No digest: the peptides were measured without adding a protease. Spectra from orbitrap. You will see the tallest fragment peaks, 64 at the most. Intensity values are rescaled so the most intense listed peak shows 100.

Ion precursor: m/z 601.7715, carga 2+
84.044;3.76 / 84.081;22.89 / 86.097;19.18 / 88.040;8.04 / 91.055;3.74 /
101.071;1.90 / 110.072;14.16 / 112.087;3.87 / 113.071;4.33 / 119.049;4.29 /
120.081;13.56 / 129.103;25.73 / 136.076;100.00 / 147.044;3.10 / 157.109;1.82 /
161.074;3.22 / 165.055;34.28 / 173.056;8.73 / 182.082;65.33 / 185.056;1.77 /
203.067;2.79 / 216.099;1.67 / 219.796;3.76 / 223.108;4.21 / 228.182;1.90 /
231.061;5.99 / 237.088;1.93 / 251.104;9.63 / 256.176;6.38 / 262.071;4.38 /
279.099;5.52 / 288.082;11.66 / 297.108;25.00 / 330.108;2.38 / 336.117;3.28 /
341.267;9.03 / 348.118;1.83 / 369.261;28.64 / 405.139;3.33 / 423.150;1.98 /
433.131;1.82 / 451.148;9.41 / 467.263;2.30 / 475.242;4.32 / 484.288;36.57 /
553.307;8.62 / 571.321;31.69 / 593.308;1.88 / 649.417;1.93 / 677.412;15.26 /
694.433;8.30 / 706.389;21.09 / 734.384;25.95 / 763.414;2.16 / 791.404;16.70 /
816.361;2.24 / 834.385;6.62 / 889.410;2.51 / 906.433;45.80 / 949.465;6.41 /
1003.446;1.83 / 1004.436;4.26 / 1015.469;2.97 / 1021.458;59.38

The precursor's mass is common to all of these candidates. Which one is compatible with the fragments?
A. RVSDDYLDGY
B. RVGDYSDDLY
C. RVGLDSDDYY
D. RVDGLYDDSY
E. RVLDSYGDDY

(E)

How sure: 99%
Peak annotations: 182.082 (y1 +Y) | 297.108 (y2 +D) | 256.176 (b2 +RV) | 369.261 (b3 +L) | 484.288 (b4 +D) | 571.321 (b5 +S) | 734.384 (b6 +Y) | 791.404 (b7 +G) | 906.433 (b8 +D) | 1021.458 (b9 +D) | 279.099 (y2-H2O) | 451.148 (y4-H2O) | 467.263 (b4-NH3) | 553.307 (b5-H2O) | 889.410 (b8-NH3) | 1003.446 (b9-H2O) | 1004.436 (b9-NH3) | 228.182 (a2) | 341.267 (a3) | 706.389 (a6) | 763.414 (a7) | 173.056 (GD internal) | 185.056 (DS-H2O internal) | 203.067 (DS internal) | 223.108 (SY-CO internal) | 231.061 (DD internal) | 251.104 (SY internal) | 288.082 (GDD internal) | 336.117 (YGD internal) | 423.150 (DSYG internal) | 86.097 (immonium L/I) | 88.040 (immonium D) | 112.087 (immonium R-NH3) | 136.076 (immonium Y)